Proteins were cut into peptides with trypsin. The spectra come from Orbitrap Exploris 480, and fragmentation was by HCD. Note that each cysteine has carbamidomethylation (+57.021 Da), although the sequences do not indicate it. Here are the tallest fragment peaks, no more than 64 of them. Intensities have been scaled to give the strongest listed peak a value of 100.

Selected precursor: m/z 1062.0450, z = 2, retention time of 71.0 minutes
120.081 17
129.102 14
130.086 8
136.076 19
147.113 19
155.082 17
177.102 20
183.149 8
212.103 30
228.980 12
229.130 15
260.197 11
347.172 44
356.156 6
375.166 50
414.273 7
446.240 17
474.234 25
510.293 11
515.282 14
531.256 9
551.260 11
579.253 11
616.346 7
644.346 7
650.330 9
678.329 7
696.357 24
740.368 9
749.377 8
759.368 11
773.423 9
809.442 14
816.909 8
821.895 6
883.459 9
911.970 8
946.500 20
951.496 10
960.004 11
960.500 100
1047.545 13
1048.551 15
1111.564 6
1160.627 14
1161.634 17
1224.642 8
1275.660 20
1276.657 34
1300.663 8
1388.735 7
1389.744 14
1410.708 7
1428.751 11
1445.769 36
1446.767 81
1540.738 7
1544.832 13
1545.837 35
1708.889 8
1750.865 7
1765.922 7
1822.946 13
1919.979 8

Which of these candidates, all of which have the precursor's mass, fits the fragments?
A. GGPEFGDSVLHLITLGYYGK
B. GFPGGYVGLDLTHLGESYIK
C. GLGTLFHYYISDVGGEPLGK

Answer: B (GFPGGYVGLDLTHLGESYIK).

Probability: 0.99
Annotated peaks: 375.166 -> int. PGGY | 1445.769 -> y13 | 212.103 -> int. PGG | 474.234 -> int. PGGYV | 696.357 -> y6 | 946.500 -> y8 | 177.102 -> a2 | 1275.660 -> y11 | 136.076 -> Imm-Y | 147.113 -> y1 | 1161.634 -> y10 iso1 | 120.081 -> Imm-F | 1048.551 -> y9 iso1 | 809.442 -> y7 | 1160.627 -> y10 | 129.102 -> y1-H2O | 1544.832 -> y14 | 1047.545 -> y9 | 960.004 -> y18^2 | 1428.751 -> y13-NH3 | 510.293 -> y4 | 579.253 -> b6 | 551.260 -> a6 | 260.197 -> y2 | 951.496 -> y18-NH3^2 | 531.256 -> int. PGGYVG | 650.330 -> a7 | 130.086 -> y1-NH3 | 1388.735 -> y12 | 678.329 -> b7